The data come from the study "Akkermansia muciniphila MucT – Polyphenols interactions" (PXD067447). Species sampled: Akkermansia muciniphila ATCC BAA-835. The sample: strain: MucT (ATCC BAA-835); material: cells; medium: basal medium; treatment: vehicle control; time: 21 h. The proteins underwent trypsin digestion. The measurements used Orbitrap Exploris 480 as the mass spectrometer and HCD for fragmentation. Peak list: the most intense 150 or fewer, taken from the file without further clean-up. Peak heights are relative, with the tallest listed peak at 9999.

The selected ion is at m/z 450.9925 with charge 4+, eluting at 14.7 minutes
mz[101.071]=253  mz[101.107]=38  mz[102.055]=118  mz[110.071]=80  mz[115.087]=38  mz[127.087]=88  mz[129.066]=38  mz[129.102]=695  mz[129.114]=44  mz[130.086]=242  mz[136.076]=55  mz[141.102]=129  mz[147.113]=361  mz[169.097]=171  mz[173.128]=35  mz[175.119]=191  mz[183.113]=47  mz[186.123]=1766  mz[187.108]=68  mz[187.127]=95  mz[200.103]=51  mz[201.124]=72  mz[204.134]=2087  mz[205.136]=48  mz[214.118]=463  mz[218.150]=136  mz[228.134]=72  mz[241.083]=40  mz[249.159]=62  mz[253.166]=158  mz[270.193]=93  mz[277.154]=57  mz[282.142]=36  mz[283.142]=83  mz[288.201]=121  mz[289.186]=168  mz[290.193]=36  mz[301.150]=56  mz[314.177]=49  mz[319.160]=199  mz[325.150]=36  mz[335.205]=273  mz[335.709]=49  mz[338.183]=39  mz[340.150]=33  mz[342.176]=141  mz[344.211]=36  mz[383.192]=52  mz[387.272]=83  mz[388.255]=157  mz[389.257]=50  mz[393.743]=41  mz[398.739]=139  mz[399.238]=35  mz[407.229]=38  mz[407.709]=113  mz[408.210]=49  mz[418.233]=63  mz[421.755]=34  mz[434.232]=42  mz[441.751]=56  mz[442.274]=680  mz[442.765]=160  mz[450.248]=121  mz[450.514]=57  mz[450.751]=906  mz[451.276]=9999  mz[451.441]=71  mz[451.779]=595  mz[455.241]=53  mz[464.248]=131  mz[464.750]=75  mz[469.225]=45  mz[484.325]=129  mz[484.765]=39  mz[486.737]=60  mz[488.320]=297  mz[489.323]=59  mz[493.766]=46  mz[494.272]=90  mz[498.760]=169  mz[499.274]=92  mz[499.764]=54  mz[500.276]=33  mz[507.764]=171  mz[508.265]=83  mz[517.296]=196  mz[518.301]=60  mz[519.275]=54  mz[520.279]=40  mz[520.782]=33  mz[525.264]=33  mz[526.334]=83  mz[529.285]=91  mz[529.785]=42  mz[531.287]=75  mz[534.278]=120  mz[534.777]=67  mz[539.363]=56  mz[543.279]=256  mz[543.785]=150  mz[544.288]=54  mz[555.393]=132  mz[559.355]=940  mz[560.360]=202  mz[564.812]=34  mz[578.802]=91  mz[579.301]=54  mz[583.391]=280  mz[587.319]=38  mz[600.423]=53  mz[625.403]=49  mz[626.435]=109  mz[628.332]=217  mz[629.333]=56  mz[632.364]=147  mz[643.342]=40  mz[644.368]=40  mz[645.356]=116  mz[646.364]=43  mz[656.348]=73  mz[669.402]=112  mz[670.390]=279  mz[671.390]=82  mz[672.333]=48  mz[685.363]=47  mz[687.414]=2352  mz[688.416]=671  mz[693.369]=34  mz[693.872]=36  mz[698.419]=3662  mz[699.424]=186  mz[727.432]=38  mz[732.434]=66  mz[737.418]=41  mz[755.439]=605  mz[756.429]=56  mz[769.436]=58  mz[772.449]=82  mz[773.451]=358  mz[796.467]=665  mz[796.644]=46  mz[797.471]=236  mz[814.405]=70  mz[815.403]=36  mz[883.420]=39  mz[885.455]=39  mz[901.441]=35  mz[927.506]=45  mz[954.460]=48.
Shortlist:
1. AKREAEELSAAQEVAAK (prob. 0.90)
Mods: none
Mass error: +1.7 ppm
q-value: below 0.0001
From protein: Large ribosomal subunit protein bL9 (rplI, B2URE5)
Species: Akkermansia muciniphila
Residues the ladder does not order: A1-E6
Fragment assignments: y1-H2O at 129.102, y1 at 147.113, b10^2 at 543.279, imm(Q) at 101.071, y1-NH3 at 130.086, y6-NH3 at 628.332, y5 at 517.296, b9^2 at 507.764, b9-H2O^2 at 498.760, y3 at 289.186, y4 at 388.255, b10^2+i at 543.785, y2 at 218.150, b8^2 at 464.248, b10-H2O^2 at 534.278, imm(E) at 102.055, y6 at 645.356, b7^2 at 407.709, b11^2 at 578.802, y10^2 at 494.272, b9^2+i at 508.265, b8^2+i at 464.750, y2-NH3 at 201.124, b7 at 814.405, b10-H2O^2+i at 534.777, y5+i at 518.301, y6-NH3+i at 629.333, b10^2+2i at 544.288, b11^2+i at 579.301, b8-H2O^2 at 455.241, y4+i at 389.257, y6-H2O^2 at 314.177, b7^2+i at 408.210, b2-NH3 at 183.113, b6 at 685.363, imm(R) at 129.114, y6+i at 646.364, imm(K) at 101.107, y3+i at 290.193, b7+i at 815.403
Probable co-eluting peptide: LRITVDGK, charge 2, m/z 451.28; its peaks: y2 at 204.134, b2 at 270.193, y3 at 319.160, b4 at 484.325, y5 at 519.275, b5 at 583.391, y6 at 632.364, b6 at 698.419, b7 at 755.439